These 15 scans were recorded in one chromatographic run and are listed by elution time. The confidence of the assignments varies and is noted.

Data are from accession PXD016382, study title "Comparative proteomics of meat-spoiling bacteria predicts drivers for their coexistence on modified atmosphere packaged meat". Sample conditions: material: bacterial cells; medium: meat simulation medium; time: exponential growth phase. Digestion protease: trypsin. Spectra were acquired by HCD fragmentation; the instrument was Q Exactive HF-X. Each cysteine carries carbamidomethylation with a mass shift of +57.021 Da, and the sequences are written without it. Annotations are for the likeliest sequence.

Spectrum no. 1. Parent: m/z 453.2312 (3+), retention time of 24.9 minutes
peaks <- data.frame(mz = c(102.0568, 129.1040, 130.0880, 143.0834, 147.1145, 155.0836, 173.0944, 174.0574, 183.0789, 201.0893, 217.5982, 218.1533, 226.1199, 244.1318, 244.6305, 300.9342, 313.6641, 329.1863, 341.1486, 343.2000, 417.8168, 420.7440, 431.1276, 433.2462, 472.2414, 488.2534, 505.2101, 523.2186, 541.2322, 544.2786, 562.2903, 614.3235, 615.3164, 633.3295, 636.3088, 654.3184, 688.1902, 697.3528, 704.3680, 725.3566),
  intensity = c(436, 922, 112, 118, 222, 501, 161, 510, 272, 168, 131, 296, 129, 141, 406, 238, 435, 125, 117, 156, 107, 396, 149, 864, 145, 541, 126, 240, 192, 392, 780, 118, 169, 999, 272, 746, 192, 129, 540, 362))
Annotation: a1 (102.0568) | y1-H2O (129.1040) | y1-NH3 (130.0880) | AA internal (143.0834) | y1 (147.1145) | a2 (173.0944) | b2-H2O (183.0789) | b2 (201.0893) | y2 (218.1533) | D[Dehydrated]K internal (226.1199) | y3-NH3 (329.1863) | DD[Dehydrated]K internal (341.1486) | y4 (433.2462) | b5-H2O (523.2186) | b5 (541.2322) | y5-H2O (544.2786) | y5 (562.2903) | y6-H2O (615.3164) | y6 (633.3295) | b6-H2O (636.3088) | b6 (654.3184) | y7 (704.3680) | b7 (725.3566)
Leading candidate: EADD[Dehydrated]KIAAESQAK (prob. 0.45) / EAD[Dehydrated]DKIAAESQAK (prob. 0.40)
Organism: Carnobacterium divergens
Precursor neutral mass: 1356.672 Da

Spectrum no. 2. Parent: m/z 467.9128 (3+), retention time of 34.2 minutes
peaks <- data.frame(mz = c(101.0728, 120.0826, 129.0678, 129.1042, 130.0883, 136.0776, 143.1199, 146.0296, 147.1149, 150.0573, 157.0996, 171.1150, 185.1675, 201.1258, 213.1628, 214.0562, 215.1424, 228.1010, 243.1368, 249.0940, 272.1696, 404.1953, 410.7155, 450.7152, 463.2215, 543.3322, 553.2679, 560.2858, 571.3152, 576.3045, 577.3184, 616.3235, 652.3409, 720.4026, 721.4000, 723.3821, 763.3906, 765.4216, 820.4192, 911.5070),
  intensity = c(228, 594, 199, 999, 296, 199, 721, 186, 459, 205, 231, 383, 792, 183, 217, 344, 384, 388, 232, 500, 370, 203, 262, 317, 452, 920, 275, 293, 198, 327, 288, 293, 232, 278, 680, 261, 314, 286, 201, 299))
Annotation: y1-H2O (129.1042) | y1-NH3 (130.0883) | y1 (147.1149) | b2 (249.0940) | y5^2 (272.1696) | y5 (543.3322) | y11^2 (577.3184) | y9 (911.5070)
Leading candidate: TM[Oxidation]IELD[Dehydrated]GTPNKGK (prob. 0.20) / TM[Oxidation]IELDGT[Dehydrated]PNKGK (prob. 0.15)
Precursor neutral mass: 1400.717 Da

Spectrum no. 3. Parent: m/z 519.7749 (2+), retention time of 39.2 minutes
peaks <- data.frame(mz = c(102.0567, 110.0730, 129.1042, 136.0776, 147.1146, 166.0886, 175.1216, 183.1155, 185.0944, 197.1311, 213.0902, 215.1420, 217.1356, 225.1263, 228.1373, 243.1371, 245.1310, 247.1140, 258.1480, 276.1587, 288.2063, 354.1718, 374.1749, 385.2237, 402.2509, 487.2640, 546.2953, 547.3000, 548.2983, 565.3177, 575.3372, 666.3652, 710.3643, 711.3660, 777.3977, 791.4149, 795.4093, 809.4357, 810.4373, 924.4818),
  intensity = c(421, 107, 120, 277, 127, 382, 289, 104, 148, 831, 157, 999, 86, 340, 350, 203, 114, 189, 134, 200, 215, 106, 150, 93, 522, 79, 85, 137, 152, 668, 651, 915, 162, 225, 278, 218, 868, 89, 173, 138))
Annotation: a1 (102.0567) | Imm-Y (136.0776) | y1 (175.1216) | a2 (215.1420) | b2-H2O (225.1263) | NL internal (228.1373) | b2 (243.1371) | y2 (288.2063) | b3-H2O (354.1718) | y3-NH3 (385.2237) | y3 (402.2509) | y4 (565.3177) | y5 (666.3652) | y6-H2O (777.3977) | y6 (795.4093)
Leading candidate: ELETYNLR picked at isotope +1 (prob. 0.99)
Modified residues: none
Elemental formula: C45H72N12O16
Precursor neutral mass: 1037.535 Da (M+1 peak)

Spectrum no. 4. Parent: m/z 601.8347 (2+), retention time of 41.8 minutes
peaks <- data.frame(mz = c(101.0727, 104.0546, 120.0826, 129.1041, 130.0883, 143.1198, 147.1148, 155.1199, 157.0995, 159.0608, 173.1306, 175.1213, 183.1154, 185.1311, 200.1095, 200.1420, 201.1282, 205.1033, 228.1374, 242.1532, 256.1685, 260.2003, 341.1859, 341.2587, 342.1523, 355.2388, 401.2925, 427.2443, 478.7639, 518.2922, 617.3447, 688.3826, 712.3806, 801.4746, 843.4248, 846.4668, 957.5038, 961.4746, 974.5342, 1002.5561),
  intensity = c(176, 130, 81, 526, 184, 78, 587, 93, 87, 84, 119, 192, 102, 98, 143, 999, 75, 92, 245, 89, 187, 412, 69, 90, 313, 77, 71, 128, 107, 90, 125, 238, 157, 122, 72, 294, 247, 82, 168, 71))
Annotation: y1-NH3 (130.0883) | y1 (147.1148) | y2 (260.2003) | y5 (617.3447) | y9 (1002.5561)
Leading candidate: AQINASIDEIK picked at isotope +1 (prob. 0.55)
Precursor neutral mass: 1201.655 Da (M+1 peak)

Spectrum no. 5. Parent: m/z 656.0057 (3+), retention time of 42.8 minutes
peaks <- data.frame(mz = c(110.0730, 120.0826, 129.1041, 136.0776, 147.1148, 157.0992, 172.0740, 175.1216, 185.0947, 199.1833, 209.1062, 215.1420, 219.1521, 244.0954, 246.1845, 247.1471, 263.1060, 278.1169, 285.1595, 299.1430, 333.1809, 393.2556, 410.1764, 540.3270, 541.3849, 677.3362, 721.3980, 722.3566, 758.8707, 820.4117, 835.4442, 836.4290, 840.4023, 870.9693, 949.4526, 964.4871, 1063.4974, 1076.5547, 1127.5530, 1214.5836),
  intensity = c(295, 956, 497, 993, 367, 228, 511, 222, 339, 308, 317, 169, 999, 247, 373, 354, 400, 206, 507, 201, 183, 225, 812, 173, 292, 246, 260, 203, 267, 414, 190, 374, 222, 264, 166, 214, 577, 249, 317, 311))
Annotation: Imm-H (110.0730) | Imm-F (120.0826) | Imm-Y (136.0776) | y1 (175.1216) | b2 (209.1062) | y6 (722.3566) | y7 (835.4442)
Leading candidate: HATIYTGEEKIEDGFVR picked at isotope +1 (prob. 0.40)
Precursor neutral mass: 1964.995 Da (M+1 peak)

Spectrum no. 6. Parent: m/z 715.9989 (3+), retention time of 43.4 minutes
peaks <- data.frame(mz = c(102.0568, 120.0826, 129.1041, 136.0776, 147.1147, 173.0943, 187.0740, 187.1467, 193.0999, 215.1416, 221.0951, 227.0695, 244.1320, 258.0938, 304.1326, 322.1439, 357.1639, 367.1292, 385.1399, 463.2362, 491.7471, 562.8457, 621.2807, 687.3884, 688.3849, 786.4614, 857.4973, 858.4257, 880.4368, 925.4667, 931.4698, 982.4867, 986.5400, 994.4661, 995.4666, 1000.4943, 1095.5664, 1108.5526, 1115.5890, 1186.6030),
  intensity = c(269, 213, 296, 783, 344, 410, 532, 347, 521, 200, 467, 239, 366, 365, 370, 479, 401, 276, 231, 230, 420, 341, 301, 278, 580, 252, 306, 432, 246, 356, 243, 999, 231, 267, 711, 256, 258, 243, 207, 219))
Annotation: a1 (102.0568) | y1-H2O (129.1041) | Imm-Y (136.0776) | y1 (147.1147) | b2-H2O (227.0695) | PCV internal (357.1639) | y9^2 (463.2362) | y10^2 (491.7471) | PCVTY internal (621.2807) | y16^2 (858.4257) | y9 (925.4667) | y10 (982.4867) | y11 (1095.5664)
Leading candidate: EDGEPCVTYIGPN[Ammonia-loss]GAGHYVK (prob. 0.35)
Precursor neutral mass: 2144.975 Da

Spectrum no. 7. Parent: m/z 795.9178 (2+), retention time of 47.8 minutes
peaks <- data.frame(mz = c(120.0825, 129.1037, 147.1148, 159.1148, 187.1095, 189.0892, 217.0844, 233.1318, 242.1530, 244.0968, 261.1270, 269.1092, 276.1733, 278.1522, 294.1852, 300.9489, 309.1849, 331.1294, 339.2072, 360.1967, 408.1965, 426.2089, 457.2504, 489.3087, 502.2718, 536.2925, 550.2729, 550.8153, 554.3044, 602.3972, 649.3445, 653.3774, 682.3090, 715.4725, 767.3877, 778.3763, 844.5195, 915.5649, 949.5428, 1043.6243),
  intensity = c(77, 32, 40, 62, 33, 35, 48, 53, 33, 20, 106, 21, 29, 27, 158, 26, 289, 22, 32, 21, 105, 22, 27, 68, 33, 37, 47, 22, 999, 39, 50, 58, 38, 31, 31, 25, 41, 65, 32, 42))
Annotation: y1-H2O (129.1037) | y1 (147.1148) | a2 (189.0892) | b2 (217.0844) | y5 (489.3087) | y6 (602.3972) | y7 (715.4725) | y8 (844.5195) | y9 (915.5649) | y10 (1043.6243)
Leading candidate: SESNEQAEIIGSVVK picked at isotope +1 (prob. 0.90)
Modified residues: none
Elemental formula: C66H112N18O27
Organism: Carnobacterium maltaromaticum
Precursor neutral mass: 1589.821 Da (M+1 peak)

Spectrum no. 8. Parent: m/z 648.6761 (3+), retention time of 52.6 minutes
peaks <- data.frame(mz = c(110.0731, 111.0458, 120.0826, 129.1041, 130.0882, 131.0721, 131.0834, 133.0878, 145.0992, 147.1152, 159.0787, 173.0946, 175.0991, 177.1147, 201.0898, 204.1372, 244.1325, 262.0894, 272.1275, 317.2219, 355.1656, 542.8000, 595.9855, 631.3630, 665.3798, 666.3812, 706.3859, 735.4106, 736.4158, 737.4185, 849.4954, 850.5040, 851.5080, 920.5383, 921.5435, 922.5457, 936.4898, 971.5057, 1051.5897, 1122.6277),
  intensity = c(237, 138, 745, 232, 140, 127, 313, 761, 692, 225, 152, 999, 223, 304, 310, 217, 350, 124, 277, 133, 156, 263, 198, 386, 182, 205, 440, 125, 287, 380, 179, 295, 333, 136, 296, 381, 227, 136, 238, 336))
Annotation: Imm-H (110.0731) | Imm-F (120.0826) | y1-H2O (129.1041) | y1-NH3 (130.0882) | a2 (131.0834) | y1 (147.1152) | b2 (159.0787) | y2 (204.1372) | TAA internal (244.1325) | y3 (317.2219) | y10^2 (542.8000) | y17^3 (595.9855) | y6 (706.3859) | y9 (971.5057)
Leading candidate: SAFTTAAID[Dehydrated]LGAHPEYLGK (prob. 0.15) / SAFT[Dehydrated]TAAIDLGAHPEYLGK (prob. 0.10) / SAFTT[Dehydrated]AAIDLGAHPEYLGK (prob. 0.10)
Precursor neutral mass: 1943.006 Da

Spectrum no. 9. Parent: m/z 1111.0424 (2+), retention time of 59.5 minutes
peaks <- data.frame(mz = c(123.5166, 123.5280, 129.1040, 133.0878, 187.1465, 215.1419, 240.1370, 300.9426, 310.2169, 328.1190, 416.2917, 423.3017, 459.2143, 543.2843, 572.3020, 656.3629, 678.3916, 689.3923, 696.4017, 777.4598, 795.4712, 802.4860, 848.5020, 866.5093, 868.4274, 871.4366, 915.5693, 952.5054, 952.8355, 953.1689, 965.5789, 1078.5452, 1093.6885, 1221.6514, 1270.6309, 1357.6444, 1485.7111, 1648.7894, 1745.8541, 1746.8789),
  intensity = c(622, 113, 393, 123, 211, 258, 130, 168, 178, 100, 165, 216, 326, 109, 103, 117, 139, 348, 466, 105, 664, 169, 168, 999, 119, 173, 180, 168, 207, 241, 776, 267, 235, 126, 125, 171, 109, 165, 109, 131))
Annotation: a2 (187.1465) | b2 (215.1419) | b4 (459.2143) | b5 (572.3020) | y7 (868.4274)
Leading candidate: TLEDIYQSCQLTFENMVK picked at isotope +2 (prob. 0.55)
Precursor neutral mass: 2220.070 Da (M+2 peak)

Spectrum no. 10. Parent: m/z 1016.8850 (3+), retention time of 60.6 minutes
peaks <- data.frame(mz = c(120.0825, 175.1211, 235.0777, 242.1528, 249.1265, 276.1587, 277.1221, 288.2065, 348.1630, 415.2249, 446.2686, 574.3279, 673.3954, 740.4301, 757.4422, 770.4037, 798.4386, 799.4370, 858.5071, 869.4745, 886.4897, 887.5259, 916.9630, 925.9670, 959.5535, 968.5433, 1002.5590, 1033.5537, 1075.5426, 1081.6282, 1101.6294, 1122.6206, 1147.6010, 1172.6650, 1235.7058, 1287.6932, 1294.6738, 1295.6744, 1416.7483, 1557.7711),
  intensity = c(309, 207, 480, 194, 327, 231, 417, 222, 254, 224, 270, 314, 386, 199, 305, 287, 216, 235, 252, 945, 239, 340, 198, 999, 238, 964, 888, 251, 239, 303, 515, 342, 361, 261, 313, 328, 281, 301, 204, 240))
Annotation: y1 (175.1211) | y2 (288.2065) | y5 (574.3279) | b7 (740.4301) | b8 (869.4745) | y25^2 (1416.7483)
Leading candidate: KSNPSLIEWLNSSIIYLETGDLASQLR picked at isotope +1 (prob. 0.25) / KSNPSLIEWLN[Deamidated]SSIIYLETGDLASQLR (prob. 0.15)
Precursor neutral mass: 3047.633 Da (M+1 peak)

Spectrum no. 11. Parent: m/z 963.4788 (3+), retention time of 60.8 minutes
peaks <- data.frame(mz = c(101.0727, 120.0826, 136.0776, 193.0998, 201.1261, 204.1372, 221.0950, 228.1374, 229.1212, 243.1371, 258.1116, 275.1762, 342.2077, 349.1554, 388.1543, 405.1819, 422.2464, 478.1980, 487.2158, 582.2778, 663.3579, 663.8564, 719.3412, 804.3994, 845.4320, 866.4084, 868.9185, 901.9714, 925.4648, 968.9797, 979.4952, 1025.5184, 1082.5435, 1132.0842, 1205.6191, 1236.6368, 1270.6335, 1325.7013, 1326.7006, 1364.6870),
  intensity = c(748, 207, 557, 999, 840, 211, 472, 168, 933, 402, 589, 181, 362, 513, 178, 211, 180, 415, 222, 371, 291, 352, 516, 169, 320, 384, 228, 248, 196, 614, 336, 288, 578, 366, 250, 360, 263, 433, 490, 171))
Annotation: Imm-Q (101.0727) | Imm-F (120.0826) | Imm-Y (136.0776) | a2 (193.0998) | LS internal (201.1261) | y2 (204.1372) | b2 (221.0950) | NL internal (228.1374) | IE internal (243.1371) | QE internal (258.1116) | y3 (275.1762) | b3 (349.1554) | QEF internal (405.1819) | y4 (422.2464) | b4 (478.1980) | y5 (582.2778) | y6 (719.3412) | y14^2 (804.3994) | y7 (866.4084) | y15^2 (868.9185) | y16^2 (925.4648) | y17^2 (968.9797) | y8 (979.4952) | y18^2 (1025.5184) | y19^2 (1082.5435) | y20^2 (1132.0842) | y21^2 (1205.6191) | y11 (1236.6368) | y12 (1364.6870)
Leading candidate: GYQEFVNLSIENEQGSILFHCFAGK picked at isotope +1 (prob. 0.99)
Modified residues: only the fixed ones
Elemental formula: C130H191N33O40S
Organism: Carnobacterium maltaromaticum
Precursor neutral mass: 2887.415 Da (M+1 peak)

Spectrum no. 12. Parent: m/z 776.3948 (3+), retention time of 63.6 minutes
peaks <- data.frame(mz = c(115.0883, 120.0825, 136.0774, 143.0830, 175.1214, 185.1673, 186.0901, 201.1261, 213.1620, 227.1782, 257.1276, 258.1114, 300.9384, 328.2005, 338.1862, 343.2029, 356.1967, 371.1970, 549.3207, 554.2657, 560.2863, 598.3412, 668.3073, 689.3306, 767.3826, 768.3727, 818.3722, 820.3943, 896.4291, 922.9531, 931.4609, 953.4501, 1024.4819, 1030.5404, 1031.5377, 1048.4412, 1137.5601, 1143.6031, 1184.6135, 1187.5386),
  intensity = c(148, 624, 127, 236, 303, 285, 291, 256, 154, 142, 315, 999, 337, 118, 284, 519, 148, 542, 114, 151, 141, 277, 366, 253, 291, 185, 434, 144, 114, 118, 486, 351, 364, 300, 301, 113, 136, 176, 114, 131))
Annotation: a2 (115.0883) | Imm-Y (136.0774) | b2 (143.0830) | y1 (175.1214) | VI-CO internal (185.1673) | VI internal (213.1620) | II internal (227.1782) | b3 (258.1114) | y2 (338.1862) | a4 (343.2029) | b4 (371.1970) | y4 (554.2657) | y10-H2O^2 (560.2863) | y5 (668.3073) | y6 (767.3826) | y7 (896.4291) | y8 (953.4501) | y9 (1024.4819) | y10 (1137.5601)
Leading candidate: AADIIGIGLDQVIAGEVNSEYR with an aluminium ion in place of three protons (+23.958 Da); the site is not settled (prob. 0.90)
Precursor neutral mass: 2326.163 Da

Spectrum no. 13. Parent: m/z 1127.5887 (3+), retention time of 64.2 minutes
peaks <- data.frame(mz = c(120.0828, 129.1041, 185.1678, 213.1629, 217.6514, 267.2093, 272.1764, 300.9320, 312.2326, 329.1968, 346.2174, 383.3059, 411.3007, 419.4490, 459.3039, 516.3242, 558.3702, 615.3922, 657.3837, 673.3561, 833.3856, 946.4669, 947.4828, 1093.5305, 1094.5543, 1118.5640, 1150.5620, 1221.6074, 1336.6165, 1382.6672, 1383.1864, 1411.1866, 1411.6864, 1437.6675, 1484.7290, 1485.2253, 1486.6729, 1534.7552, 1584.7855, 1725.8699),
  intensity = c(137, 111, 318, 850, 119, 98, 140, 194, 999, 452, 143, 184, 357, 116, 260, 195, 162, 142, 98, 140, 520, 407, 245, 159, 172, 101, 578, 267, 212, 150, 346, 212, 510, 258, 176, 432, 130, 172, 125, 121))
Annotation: Imm-F (120.0828) | a2 (185.1678) | b2 (213.1629) | y2 (272.1764) | b3 (312.2326) | y3 (329.1968) | VVF internal (346.2174) | a4 (383.3059) | b4 (411.3007) | LVVF internal (459.3039) | b5 (558.3702) | b6 (615.3922) | y6 (673.3561) | y7 (833.3856) | y8 (946.4669) | y9 (1093.5305) | y10 (1150.5620) | y11 (1221.6074) | y12 (1336.6165) | y26^2 (1382.6672) | y27^2 (1411.1866) | y27^2+i (1411.6864) | y13 (1437.6675) | y28^2 (1484.7290) | y28^2+i (1485.2253)
Leading candidate: VLVVFGPEGGLSEKEISSLTDAGFICCALGPR picked at isotope +2 (prob. 0.90)
Modified residues: only the fixed ones
Elemental formula: C149H240N38O47S2
Organism: Carnobacterium maltaromaticum
Precursor neutral mass: 3379.744 Da (M+2 peak)

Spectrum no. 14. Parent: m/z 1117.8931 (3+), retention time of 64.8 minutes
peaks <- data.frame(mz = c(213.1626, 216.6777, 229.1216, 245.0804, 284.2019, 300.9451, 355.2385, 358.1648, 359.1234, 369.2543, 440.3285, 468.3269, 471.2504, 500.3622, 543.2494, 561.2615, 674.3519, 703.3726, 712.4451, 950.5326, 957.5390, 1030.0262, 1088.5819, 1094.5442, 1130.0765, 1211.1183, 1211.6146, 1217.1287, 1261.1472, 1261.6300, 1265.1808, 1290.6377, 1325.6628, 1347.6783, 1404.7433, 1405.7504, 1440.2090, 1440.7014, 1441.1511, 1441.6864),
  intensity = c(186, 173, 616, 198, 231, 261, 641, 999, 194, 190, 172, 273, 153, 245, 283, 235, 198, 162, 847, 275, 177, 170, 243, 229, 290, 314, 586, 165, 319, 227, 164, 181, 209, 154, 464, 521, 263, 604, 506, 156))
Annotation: b2 (229.1216) | b3 (358.1648) | b4 (471.2504) | y4 (500.3622) | y6 (712.4451) | y18^2 (1030.0262) | y19^2 (1094.5442) | y20^2 (1130.0765) | y23^2 (1325.6628) | y25^2 (1440.7014)
Leading candidate: LDEITEEVYAEALMTHTLGDYQ[Deamidated]DPDLLVR picked at isotope +1 (prob. 0.85)
Modified residues: deamidation on Q22
Elemental formula: C147H228N34O53S
Organism: Carnobacterium maltaromaticum
Precursor neutral mass: 3350.657 Da (M+1 peak)

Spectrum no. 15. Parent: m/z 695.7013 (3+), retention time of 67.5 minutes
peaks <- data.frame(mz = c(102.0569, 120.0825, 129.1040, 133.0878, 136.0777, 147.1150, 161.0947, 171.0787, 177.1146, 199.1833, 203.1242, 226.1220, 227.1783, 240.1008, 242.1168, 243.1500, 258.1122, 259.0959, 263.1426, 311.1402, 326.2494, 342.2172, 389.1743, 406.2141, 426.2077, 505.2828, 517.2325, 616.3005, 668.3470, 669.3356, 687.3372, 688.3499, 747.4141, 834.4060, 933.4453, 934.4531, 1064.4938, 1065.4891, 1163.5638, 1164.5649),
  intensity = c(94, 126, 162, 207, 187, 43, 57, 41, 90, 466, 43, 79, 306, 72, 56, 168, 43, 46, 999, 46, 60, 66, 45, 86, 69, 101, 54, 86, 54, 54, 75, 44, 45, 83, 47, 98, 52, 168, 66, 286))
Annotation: Imm-E (102.0569) | Imm-F (120.0825) | Imm-Y (136.0777) | a2 (161.0947) | b2-H2O (171.0787) | b3-H2O (242.1168) | y2 (263.1426) | VNK internal (342.2172) | b4 (389.1743) | NKY internal (406.2141) | y3 (426.2077) | y8^2 (505.2828) | b5 (517.2325) | b6 (616.3005) | y5 (668.3470) | b7-H2O (669.3356) | b7 (687.3372) | b8 (834.4060)
Leading candidate: TSAEQVAFLEELVNKYPF (prob. 0.90)
Modified residues: none
Elemental formula: C97H145N21O30
Organism: Carnobacterium maltaromaticum
Precursor neutral mass: 2084.082 Da